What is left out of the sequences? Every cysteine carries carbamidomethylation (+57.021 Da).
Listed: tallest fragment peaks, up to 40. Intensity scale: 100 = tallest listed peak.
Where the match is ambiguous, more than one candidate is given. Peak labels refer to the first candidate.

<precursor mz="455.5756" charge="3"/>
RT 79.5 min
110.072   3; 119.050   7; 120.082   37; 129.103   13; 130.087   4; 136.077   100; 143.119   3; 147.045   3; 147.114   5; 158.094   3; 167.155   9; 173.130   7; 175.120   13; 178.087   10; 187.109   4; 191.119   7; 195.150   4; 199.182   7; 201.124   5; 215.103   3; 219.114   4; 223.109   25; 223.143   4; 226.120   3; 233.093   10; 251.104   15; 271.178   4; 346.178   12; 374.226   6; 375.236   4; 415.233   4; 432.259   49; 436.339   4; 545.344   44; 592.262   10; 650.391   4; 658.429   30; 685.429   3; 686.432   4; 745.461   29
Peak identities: 147.114: y1, 592.262: y5, 219.114: b2, 129.103: y1-H2O, 130.087: y1-NH3, 191.119: a2, 120.082: imm. F
Leading candidate: FAVDVLKPMGCK (probable)
PTMs: only the fixed ones
Formula: C61H101N15O16S2
Precursor neutral mass: 1363.705 Da
Likely interfering peptide: YSLLGSIR, 2+, precursor 454.77. Ions: 175.120: y1, 251.104: b2, 375.236: y3, 432.259: y4, 545.344: y5, 658.429: y6, 745.461: y7

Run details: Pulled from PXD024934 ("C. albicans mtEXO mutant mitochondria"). Species sampled: Candida albicans. Conditions of this sample: material: isolated mitochondria; extract: FASP trypsin digest. Protein digestion was performed with trypsin. Mass spectrometer: LTQ Orbitrap Elite. Fragmentation method: HCD.